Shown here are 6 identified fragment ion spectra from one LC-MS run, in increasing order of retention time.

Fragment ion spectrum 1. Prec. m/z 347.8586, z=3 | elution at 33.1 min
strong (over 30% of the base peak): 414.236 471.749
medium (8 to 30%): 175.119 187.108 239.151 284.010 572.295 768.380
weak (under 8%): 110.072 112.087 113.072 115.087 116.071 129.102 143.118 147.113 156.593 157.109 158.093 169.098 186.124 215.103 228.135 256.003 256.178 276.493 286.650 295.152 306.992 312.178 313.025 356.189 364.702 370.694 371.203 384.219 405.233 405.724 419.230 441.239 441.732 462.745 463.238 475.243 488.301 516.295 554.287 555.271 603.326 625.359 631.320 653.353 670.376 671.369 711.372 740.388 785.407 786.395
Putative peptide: VDVRPYHR - 0.99
Fragment matches: 175.12 y1+ | 312.18 y2+ | 156.59 y2++ | 475.24 y3+ | 572.30 y4+ | 286.65 y4++ | 364.70 y5++ | 414.24 y6++ | 276.49 y6+++ | 471.75 y7++ | 215.10 b2+ | 157.11 y1-H2O+ | 158.09 y1-NH3+ | 295.15 y2-NH3+ | 554.29 y4-H2O+ | 555.27 y4-NH3+ | 711.37 y5-NH3+ | 356.19 y5-NH3++ | 405.72 y6-NH3++ | 462.75 y7-H2O++ | 463.24 y7-NH3++ | 187.11 a2+ | 256.18 internal VR | 371.20 internal DVR | 516.30 internal VRPY | 110.07 H immonium | 112.09 R-NH3 immonium

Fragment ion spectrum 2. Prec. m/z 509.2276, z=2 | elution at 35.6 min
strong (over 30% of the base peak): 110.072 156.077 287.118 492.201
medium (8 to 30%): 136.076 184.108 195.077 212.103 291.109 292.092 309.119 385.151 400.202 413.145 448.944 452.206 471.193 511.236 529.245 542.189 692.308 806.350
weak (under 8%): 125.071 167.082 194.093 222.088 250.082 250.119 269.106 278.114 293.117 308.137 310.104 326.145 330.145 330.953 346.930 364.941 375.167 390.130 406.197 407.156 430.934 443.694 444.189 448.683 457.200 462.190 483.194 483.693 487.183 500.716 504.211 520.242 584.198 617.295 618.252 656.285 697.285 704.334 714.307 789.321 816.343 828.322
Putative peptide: NPNYEIMH - 0.99
Fragment matches: 156.08 y1+ | 287.12 y2+ | 400.20 y3+ | 529.25 y4+ | 692.31 y5+ | 806.35 y6+ | 452.21 y7++ | 212.10 b2+ | 326.15 b3+ | 618.25 b5+ | 269.11 y2-H2O+ | 511.24 y4-H2O+ | 789.32 y6-NH3+ | 443.69 y7-NH3++ | 194.09 b2-H2O+ | 195.08 b2-NH3+ | 308.14 b3-H2O+ | 309.12 b3-NH3+ | 714.31 b6-NH3+ | 184.11 a2+ | 500.72 p-NH3++ | 250.12 internal NY-CO | 278.11 internal NY | 375.17 internal PNY | 406.20 internal YEI | 407.16 internal NYE | 504.21 internal PNYE | 520.24 internal NYEI | 617.30 internal PNYEI | 110.07 H immonium | 136.08 Y immonium

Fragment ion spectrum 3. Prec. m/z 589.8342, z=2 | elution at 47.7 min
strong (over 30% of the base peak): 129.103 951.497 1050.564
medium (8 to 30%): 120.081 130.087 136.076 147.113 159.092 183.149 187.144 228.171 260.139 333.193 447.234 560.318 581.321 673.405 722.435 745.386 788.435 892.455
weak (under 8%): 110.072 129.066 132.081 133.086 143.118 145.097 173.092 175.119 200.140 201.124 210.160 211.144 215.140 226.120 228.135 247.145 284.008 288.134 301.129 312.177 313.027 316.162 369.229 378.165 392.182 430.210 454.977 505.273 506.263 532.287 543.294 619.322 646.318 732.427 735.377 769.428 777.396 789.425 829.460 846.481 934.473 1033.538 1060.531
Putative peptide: KVYDLLNWK - 0.99
Fragment matches: 147.11 y1+ | 333.19 y2+ | 447.23 y3+ | 560.32 y4+ | 673.41 y5+ | 788.44 y6+ | 951.50 y7+ | 1050.56 y8+ | 228.17 b2+ | 506.26 b4+ | 732.43 b6+ | 846.48 b7+ | 129.10 y1-H2O+ | 130.09 y1-NH3+ | 316.16 y2-NH3+ | 430.21 y3-NH3+ | 543.29 y4-NH3+ | 934.47 y7-NH3+ | 1033.54 y8-NH3+ | 210.16 b2-H2O+ | 211.14 b2-NH3+ | 581.32 p-NH3++ | 200.14 internal LN-CO | 228.14 internal LN | 301.13 internal NW | 378.17 internal VYD | 392.18 internal YDL | 136.08 Y immonium | 159.09 W immonium

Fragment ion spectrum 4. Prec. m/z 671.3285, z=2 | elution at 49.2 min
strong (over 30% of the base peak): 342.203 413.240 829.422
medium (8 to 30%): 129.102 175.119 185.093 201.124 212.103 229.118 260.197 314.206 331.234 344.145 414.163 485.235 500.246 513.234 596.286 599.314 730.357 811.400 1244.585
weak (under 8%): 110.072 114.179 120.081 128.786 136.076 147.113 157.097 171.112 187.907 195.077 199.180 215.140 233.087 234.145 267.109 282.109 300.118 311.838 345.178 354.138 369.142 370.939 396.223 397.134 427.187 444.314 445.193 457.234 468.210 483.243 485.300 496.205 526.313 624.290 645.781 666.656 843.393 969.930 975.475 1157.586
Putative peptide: PSDNVVMVHESK - 0.99
Fragment matches: 147.11 y1+ | 234.15 y2+ | 500.25 y4+ | 599.31 y5+ | 730.36 y6+ | 829.42 y7+ | 1244.59 y11+ | 185.09 b2+ | 300.12 b3+ | 414.16 b4+ | 513.23 b5+ | 129.10 y1-H2O+ | 345.18 y3-H2O+ | 811.40 y7-H2O+ | 282.11 b3-H2O+ | 397.13 b4-NH3+ | 496.21 b5-NH3+ | 157.10 a2+ | 485.24 a5+ | 354.14 internal HES | 110.07 H immonium

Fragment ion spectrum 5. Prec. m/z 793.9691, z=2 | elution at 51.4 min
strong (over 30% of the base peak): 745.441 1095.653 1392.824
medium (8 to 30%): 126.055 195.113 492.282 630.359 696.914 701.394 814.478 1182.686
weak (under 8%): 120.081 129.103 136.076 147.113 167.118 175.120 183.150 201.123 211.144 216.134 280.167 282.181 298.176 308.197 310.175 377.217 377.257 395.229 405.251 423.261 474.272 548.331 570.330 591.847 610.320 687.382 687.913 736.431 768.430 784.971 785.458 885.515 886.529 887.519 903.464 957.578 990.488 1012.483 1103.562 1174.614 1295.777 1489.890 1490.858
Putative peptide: PPPLSPLALAPSSAIR - 0.99
Fragment matches: 175.12 y1+ | 630.36 y6+ | 701.39 y7+ | 814.48 y8+ | 885.52 y9+ | 1095.65 y11+ | 548.33 y11++ | 1182.69 y12+ | 591.85 y12++ | 1295.78 y13+ | 1392.82 y14+ | 696.91 y14++ | 745.44 y15++ | 195.11 b2+ | 405.25 b4+ | 492.28 b5+ | 957.58 b10+ | 687.91 y14-H2O++ | 736.43 y15-H2O++ | 474.27 b5-H2O+ | 167.12 a2+ | 377.26 a4+ | 785.46 p-NH3++ | 183.15 internal PL-CO | 201.12 internal LS | 211.14 internal PL | 280.17 internal PLS-H2O | 282.18 internal PLA | 298.18 internal PLS | 308.20 internal PPL | 395.23 internal PPLS

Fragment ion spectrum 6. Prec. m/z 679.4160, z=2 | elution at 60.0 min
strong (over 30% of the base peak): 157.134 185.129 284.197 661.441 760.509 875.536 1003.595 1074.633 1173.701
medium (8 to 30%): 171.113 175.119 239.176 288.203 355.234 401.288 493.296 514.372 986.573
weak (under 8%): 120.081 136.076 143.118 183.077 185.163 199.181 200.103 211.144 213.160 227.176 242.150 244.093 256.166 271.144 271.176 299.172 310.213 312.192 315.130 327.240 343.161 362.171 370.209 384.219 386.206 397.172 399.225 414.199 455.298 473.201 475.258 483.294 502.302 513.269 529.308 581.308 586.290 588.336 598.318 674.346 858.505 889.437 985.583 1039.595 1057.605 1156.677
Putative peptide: ALVAQDVFLLLR - 0.99
Fragment matches: 175.12 y1+ | 288.20 y2+ | 401.29 y3+ | 514.37 y4+ | 661.44 y5+ | 760.51 y6+ | 875.54 y7+ | 1003.60 y8+ | 502.30 y8++ | 1074.63 y9+ | 1173.70 y10+ | 185.13 b2+ | 284.20 b3+ | 355.23 b4+ | 483.29 b5+ | 598.32 b6+ | 271.18 y2-NH3+ | 858.51 y7-NH3+ | 985.58 y8-H2O+ | 986.57 y8-NH3+ | 493.30 y8-H2O++ | 1057.61 y9-NH3+ | 529.31 y9-NH3++ | 1156.68 y10-NH3+ | 157.13 a2+ | 327.24 a4+ | 455.30 a5+ | 143.12 internal VA-CO | 171.11 internal VA | 199.18 internal LL-CO | 200.10 internal AQ | 213.16 internal LV | 227.18 internal LL | 244.09 internal QD | 299.17 internal VAQ | 315.13 internal AQD | 343.16 internal QDV | 362.17 internal DVF | 414.20 internal VAQD | 475.26 internal DVFL | 120.08 F immonium

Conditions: Sample from Homo sapiens. The data were collected using HCD fragmentation.